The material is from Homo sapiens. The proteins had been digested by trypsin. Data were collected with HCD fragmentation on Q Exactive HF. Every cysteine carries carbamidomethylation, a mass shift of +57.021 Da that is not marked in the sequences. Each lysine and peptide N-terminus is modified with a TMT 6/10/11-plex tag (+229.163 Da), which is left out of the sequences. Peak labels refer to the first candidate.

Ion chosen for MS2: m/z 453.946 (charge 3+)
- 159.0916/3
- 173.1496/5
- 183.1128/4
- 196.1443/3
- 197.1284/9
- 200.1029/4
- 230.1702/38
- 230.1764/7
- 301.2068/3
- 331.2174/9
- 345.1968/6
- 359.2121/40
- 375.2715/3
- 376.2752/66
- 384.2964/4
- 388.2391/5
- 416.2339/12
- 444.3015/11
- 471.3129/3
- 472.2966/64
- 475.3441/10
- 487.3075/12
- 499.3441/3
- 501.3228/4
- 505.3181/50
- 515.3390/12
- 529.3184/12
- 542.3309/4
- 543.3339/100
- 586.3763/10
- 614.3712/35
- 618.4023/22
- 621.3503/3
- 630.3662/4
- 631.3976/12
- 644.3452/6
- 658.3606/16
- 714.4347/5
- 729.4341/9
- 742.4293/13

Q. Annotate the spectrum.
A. 376.2752 (y1 +K), 505.3181 (y2 +E), 618.4023 (y3 +L), 359.2121 (b1 +E), 472.2966 (b2 +L), 543.3339 (b3 +A), 614.3712 (b4 +A), 742.4293 (b5 +Q), 487.3075 (y2-H2O), 729.4341 (y4-NH3), 331.2174 (a1), 444.3015 (a2), 515.3390 (a3), 586.3763 (a4), 714.4347 (a5), 200.1029 (internal AQ), 230.1702 (tag ion)

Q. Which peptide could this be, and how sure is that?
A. ELAAQLEK
Estimated confidence: 99%

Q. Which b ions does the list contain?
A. b1, b2, b3, b4 and b5.

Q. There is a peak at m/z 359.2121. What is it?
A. That's b1 at m/z 359.2121, in other words the first residue (E), charge 1+.